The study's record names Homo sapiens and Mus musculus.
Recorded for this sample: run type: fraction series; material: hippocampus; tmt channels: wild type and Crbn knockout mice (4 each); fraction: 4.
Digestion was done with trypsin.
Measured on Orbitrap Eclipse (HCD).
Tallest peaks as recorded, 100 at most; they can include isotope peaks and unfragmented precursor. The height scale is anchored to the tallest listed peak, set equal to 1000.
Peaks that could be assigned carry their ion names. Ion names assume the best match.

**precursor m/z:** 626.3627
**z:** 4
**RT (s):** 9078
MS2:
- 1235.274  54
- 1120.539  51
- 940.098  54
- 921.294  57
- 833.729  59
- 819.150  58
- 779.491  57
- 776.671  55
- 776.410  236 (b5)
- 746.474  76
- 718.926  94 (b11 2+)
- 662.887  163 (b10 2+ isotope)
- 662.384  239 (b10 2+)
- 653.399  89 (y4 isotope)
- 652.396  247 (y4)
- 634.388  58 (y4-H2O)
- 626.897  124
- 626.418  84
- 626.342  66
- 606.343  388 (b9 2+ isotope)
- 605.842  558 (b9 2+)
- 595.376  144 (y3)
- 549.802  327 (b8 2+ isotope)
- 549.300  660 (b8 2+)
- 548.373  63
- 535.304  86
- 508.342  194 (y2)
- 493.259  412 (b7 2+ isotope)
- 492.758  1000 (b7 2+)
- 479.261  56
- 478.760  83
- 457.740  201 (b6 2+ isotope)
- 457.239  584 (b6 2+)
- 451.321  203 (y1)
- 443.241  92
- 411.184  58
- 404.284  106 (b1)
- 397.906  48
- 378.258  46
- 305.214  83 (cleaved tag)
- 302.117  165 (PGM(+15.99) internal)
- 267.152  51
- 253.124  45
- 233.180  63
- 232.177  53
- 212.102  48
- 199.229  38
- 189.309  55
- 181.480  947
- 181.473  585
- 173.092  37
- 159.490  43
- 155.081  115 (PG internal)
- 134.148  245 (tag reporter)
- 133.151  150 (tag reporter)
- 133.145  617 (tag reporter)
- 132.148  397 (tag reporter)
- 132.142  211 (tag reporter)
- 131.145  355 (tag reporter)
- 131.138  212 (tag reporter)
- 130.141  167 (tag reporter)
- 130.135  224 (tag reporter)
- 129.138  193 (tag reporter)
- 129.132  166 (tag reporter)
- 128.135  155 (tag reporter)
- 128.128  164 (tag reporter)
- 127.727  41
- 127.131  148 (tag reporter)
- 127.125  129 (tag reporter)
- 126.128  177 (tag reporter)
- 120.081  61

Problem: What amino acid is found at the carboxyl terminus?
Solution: The residue is lysine (K).

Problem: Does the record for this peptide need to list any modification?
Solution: Yes. On the peptide: a TMTpro tag on the N-terminus, oxidation on M14 and a TMTpro tag on K19.

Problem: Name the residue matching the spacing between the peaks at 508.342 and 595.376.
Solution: The spacing comes out at 87.034. That corresponds to serine (S), residue mass 87.032.

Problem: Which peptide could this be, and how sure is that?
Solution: (+304.21)-VGEGEHAILLLPGM(+15.99)LGSGK(+304.21) - high, 98%